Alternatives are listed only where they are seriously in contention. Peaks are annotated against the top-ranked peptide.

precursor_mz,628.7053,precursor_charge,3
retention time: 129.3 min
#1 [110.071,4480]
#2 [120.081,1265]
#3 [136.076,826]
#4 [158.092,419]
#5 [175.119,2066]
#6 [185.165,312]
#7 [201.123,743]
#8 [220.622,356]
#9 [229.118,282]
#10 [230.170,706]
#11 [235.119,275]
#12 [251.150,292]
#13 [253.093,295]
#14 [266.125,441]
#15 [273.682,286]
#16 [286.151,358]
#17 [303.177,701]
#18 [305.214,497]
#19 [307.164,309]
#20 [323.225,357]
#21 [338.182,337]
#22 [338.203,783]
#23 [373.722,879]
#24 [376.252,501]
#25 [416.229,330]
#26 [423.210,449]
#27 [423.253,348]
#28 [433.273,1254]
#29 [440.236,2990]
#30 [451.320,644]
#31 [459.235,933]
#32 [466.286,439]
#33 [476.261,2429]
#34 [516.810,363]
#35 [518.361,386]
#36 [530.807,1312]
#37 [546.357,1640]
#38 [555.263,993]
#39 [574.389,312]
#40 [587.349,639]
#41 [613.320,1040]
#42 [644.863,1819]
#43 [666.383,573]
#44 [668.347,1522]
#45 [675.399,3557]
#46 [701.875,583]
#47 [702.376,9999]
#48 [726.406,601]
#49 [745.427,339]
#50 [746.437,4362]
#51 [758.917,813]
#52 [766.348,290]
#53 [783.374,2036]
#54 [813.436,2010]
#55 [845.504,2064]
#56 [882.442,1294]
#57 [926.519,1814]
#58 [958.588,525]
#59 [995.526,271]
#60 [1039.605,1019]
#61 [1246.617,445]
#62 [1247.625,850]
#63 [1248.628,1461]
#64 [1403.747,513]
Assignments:
| m/z | ion |
|---|---|
| 175.119 | y1 |
| 476.261 | y4 |
| 613.320 | y5 |
| 307.164 | y5²⁺ |
| 726.406 | y6 |
| 813.436 | y7 |
| 926.519 | y8 |
| 1039.605 | y9 |
| 376.252 | b1 |
| 433.273 | b2 |
| 546.357 | b3 |
| 675.399 | b4 |
| 746.437 | b5 |
| 845.504 | b6 |
| 958.588 | b7 |
| 158.092 | y1-NH3 |
| 459.235 | y4-NH3 |
| 518.361 | a3 |
| 201.123 | int LS |
| 235.119 | int HP |
| 251.150 | int LH |
| 338.182 | int SLH |
| 110.071 | imm. H |
| 120.081 | imm. F |
| 305.214 | cleaved tag |
Sequence: [TMTpro]-AGIEAVLLSLHPGFR
Est. probability: 99%
Modifications: a TMTpro tag on the N-terminus
Chemical formula: C81[13C]7H143N21[15N]2O22
Calculated mass: 1883.0954 Da
Precursor mass error: -0.7 ppm
Explained intensity: 48%
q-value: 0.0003
Order not fixed by the main ion series: P12-F14
Further peaks fit a co-eluting peptide: [TMTpro]-TRLQQELDDLLVDLDHQR (4+), giving y2 303.177, y3 440.236, y4 555.263, y5 668.347, y6 783.374, y7 882.442, y8 995.526, b9 1403.747

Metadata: Organism: Homo sapiens. Protease used: trypsin. These are HCD spectra acquired on Orbitrap Exploris 480.